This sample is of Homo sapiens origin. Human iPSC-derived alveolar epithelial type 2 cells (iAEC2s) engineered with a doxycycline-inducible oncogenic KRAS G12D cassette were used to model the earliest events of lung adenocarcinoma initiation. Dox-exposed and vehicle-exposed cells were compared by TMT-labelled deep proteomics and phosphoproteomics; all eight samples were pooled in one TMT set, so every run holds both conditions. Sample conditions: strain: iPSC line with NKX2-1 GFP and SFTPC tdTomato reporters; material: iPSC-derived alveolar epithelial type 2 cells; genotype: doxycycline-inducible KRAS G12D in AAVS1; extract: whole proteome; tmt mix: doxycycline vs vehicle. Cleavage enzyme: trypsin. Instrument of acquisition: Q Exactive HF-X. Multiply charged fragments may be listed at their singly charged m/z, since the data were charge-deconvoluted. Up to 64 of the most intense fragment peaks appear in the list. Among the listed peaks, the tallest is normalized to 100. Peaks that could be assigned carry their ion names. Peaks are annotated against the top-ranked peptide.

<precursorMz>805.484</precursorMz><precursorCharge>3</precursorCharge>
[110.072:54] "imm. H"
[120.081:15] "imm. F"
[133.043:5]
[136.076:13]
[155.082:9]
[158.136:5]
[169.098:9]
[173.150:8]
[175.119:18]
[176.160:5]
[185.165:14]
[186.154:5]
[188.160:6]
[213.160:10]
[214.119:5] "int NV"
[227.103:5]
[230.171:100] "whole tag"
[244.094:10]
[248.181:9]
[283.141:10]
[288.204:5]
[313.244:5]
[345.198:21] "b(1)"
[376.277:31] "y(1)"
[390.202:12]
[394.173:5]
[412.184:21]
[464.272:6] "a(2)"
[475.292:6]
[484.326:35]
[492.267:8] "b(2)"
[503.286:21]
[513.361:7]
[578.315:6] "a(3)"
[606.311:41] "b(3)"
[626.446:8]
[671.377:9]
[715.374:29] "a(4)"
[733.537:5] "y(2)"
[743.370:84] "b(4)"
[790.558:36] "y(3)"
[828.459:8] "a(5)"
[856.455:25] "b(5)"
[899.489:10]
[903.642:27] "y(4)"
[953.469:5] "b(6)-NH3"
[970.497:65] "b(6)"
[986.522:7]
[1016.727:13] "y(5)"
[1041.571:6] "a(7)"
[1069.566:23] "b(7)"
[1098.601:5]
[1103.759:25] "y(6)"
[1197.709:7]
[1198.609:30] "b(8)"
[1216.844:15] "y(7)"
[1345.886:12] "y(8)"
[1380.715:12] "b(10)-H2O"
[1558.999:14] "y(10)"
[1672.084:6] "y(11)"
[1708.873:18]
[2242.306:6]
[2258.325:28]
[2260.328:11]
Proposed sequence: [TMT6plex]-DFNHINVELSLLGK[TMT6plex]K[TMT6plex] (prob. 99%)
Explained intensity: 66%; From protein: Large ribosomal subunit protein uL6 (RPL9, P32969); Location: 37-51; Protein's organism: Homo sapiens; Order not shown by the fragments: none